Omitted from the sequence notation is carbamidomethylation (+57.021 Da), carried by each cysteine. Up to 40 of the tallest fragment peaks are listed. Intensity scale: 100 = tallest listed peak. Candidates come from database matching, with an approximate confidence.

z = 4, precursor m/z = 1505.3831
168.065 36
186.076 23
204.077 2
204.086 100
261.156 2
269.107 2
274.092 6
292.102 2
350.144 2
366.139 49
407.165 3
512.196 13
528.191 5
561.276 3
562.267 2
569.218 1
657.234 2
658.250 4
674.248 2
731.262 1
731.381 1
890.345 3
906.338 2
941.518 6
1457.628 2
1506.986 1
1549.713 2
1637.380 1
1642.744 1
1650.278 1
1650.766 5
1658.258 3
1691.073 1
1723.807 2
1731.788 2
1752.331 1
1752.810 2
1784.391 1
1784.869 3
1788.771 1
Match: unidentified

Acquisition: Protease: trypsin. The data were collected using HCD fragmentation.